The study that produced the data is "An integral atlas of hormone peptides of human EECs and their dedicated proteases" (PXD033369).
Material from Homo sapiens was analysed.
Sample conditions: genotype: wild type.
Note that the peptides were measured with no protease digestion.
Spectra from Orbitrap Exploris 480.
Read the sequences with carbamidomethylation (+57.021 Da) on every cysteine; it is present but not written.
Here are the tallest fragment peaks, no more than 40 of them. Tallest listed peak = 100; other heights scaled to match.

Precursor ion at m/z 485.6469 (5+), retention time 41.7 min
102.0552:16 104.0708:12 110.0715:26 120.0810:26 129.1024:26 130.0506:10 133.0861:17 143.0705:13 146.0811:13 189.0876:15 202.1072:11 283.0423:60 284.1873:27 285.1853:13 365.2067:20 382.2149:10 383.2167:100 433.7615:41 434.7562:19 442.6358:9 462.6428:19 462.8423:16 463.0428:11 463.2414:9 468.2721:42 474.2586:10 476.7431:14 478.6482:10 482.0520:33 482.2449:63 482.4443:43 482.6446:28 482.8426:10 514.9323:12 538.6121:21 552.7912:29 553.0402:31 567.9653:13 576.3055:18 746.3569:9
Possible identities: {"DTHKSEIAHRFKDLGEEHFK": "90%"}
Chemical formula: C107H162N32O33
Explained intensity: 37%
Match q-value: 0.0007
Source protein: Albumin (ALB, P02769)
Residues: 25-44
Order taken from the database: T2-K4, S5-E6, H9-L14, G15-K20
Matched peaks:
imm E	102.0552
imm H	110.0715
imm F	120.0810
y1-18	129.1024
a2	189.0876
internal-AHR	365.2067
y19(5+)	462.6428
y19(5+) isotope	462.8423
y19(5+) 2nd isotope	463.0428
y19(5+) 3rd isotope	463.2414
p-18(5+)	482.0520
b4	482.2449
y12(3+)	514.9323
y13(3+)	538.6121
y14(3+)	576.3055
y6	746.3569